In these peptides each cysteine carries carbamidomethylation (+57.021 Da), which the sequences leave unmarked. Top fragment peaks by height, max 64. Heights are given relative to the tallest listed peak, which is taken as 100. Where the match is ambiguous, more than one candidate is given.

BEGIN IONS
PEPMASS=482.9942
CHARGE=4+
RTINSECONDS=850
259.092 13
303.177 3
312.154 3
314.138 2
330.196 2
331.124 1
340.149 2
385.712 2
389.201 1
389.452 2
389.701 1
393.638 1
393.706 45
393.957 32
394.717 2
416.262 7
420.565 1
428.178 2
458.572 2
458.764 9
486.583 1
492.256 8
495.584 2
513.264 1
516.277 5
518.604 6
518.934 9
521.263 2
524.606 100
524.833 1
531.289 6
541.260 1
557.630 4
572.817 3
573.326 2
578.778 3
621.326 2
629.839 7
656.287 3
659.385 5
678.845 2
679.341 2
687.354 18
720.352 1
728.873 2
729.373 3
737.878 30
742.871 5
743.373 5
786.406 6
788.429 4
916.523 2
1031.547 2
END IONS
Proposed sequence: EEVPTDNLDKEKDIQR 99%
Monoisotopic mass: 1927.9487 Da | Organism: Myxococcus xanthus | Neutral mass: 1927.948 Da | Order taken from the database: Q15-R16
Annotation: 259.092 is b2; 303.177 is y2; 330.196 is y5^2; 331.124 is TDN internal; 340.149 is b3-H2O; 385.712 is y6-H2O^2; 393.706 is y13^4; 393.957 is y13^4 13C; 394.717 is y6^2; 416.262 is y3; 428.178 is PTDN internal; 458.572 is y11^3; 458.764 is y7^2; 492.256 is y12^3; 516.277 is y8^2; 524.606 is y13^3; 531.289 is y4; 541.260 is PTDNL internal; 557.630 is y14^3; 572.817 is y9^2; 621.326 is y10-NH3^2; 629.839 is y10^2; 656.287 is PTDNLD internal; 659.385 is y5; 678.845 is y11-NH3^2; 679.341 is y11-NH3^2 13C; 687.354 is y11^2; 728.873 is y12-H2O^2; 729.373 is y12-H2O^2 13C; 737.878 is y12^2; 786.406 is y13^2; 788.429 is y6; 916.523 is y7; 1031.547 is y8

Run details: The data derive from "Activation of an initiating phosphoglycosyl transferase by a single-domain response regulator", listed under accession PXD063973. Sample organism: Myxococcus xanthus DK 1622. Sample details: strain: DK1622 background; material: cells. The enzyme used for digestion was trypsin. The instrument was Orbitrap Exploris 480, and the fragmentation method was HCD.